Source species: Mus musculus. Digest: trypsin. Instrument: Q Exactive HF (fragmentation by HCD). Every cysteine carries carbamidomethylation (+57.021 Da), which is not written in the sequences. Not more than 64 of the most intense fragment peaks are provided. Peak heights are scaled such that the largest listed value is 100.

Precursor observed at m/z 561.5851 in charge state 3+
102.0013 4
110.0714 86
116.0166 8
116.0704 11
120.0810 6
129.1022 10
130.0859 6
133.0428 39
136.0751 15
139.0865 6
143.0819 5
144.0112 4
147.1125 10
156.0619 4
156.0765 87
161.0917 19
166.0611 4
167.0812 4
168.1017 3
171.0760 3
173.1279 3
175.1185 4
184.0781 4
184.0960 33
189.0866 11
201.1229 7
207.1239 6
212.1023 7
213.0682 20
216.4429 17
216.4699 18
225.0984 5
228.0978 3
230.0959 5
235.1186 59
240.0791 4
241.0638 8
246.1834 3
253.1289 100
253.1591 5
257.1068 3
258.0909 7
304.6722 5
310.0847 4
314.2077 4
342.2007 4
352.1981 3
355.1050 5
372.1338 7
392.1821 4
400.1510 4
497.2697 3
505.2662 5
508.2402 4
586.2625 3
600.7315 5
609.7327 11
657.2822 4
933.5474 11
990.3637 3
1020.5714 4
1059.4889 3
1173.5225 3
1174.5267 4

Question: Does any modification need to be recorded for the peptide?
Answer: Yes, this peptide carries succinylation on K9.

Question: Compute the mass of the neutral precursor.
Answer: First m/z − 1.00728, then × 3: 1681.733 Da.

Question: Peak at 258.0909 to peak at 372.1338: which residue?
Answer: Observed 114.0429, residue mass 114.0429, matched to asparagine (N).

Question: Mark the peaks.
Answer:
253.13: y2
156.08: y1
110.07: imm H
235.12: y2-H2O
133.04: a1
136.08: imm Y
609.73: b9++
372.13: b3
212.10: int. PN
258.09: b2
600.73: b9-H2O++
505.27: int. YK(+100.02)L
355.11: b3-NH3
230.10: a2
508.24: y12+++
240.08: b2-H2O
342.20: int. K(+100.02)L
314.21: int. K(+100.02)L-CO
392.18: int. YK(+100.02)
657.28: b10-H2O++
497.27: y7++
990.36: b8
352.20: y3

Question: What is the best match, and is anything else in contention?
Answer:
1. CPNCGTHYK(+100.02)LVPH	90%